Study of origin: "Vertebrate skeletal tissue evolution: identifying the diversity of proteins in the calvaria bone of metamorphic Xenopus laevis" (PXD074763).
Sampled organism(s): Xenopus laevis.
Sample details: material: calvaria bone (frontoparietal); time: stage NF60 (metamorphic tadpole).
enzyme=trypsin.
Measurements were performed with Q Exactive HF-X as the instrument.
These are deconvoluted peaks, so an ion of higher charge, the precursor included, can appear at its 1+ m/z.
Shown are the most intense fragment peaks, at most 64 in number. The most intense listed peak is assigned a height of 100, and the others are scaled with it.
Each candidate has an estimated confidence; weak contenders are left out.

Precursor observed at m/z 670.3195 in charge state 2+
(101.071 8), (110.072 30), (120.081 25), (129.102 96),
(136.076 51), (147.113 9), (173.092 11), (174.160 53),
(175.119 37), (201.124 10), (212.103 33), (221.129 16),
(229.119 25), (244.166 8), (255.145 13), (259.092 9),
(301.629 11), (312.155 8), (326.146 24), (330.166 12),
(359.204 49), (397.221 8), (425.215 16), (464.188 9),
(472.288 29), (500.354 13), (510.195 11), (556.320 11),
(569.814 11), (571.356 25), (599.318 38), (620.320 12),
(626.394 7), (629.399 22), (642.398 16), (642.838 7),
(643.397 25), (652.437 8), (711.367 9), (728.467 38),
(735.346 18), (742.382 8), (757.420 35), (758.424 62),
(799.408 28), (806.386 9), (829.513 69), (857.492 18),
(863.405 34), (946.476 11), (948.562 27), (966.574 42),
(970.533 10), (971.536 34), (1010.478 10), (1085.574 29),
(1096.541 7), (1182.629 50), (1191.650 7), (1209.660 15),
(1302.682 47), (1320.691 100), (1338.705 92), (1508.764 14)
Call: LDTFGAN(+0.98)AM(+15.99)NLR
Conf.: 0.85
PTMs: deamidation on N7 and oxidation on M9
Molecular formula: C56H90N16O20S
Matched intensity: 16%
Backbone bonds with an ion: 7 of 11
Observed mass: 1338.624 Da
Fragment matches: 120.081 immonium F | 175.119 y1 | 201.124 a2 | 229.119 b2 | 312.155 b3-H2O | 330.166 b3 | 556.320 y5-CH4SO | 620.320 y5 | 735.346 y6 | 742.382 y7-CH4SO | 799.408 y8-CH4SO | 806.386 y7 | 863.405 y8 | 946.476 y9-CH4SO | 1010.478 y9